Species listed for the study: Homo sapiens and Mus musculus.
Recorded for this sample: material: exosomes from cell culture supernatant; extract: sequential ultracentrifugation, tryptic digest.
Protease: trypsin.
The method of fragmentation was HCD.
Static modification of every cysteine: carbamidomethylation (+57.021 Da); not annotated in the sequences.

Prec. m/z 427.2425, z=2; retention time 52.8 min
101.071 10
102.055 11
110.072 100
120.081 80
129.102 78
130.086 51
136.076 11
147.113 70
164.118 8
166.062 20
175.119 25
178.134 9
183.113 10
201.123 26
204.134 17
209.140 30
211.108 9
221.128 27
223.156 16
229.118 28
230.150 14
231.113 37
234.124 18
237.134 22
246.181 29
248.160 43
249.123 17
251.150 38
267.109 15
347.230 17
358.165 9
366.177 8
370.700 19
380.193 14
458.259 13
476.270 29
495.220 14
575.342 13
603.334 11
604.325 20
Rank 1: LHEVEVK (0.98)
Molecular formula: C38H64N10O12 | Calculated mass: 852.4705 Da | Mass error: -0.1 ppm | Organism: Bos taurus | Measured neutral mass: 852.470 Da | Residues the ladder does not order: V4-E5
Explained peaks: y1+ 147.113, y2+ 246.181, y5+ 603.334, y6++ 370.700, b2+ 251.150, b3+ 380.193, y1-H2O+ 129.102, y1-NH3+ 130.086, a2+ 223.156, internal HEV 366.177, internal HEVE 495.220, imm E 102.055, imm H 110.072